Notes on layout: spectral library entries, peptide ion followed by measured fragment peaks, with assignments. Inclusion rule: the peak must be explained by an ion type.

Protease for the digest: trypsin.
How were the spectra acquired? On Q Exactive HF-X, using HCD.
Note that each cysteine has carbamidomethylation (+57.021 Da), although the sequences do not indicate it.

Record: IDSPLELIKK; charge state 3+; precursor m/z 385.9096
- 102.06	7 "imm(E)"
- 129.10	36 "y1-H2O"
- 130.09	12 "y1-NH3"
- 147.11	23 "y1"
- 157.10	12 "internal-SP-CO"
- 175.07	32 "internal-DS-CO"
- 183.15	21 "internal-PL-CO"
- 185.09	9 "internal-SP"
- 201.13	20 "a2"
- 203.07	14 "internal-DS"
- 211.15	13 "internal-PL"
- 229.12	19 "b2"
- 242.19	7 "internal-IK"
- 243.14	6 "internal-LE"
- 257.20	4 "y2-H2O"
- 275.21	20 "y2"
- 316.15	4 "b3"
- 340.19	9 "internal-PLE"
- 356.22	6 "internal-LEL"
- 388.30	11 "y3"
- 411.78	9 "y7-H2O²⁺"
- 413.21	5 "b4"
- 420.79	100 "y7²⁺"
- 453.28	13 "internal-PLEL"
- 464.30	30 "y8²⁺"
- 501.38	17 "y4"
- 512.81	17 "y9-H2O²⁺"
- 521.82	13 "y9²⁺"
- 566.36	6 "internal-PLELI"
- 612.42	7 "y5-H2O"
- 630.43	33 "y5"
- 743.51	25 "y6"
- 840.57	27 "y7"
Conf.: high, 99%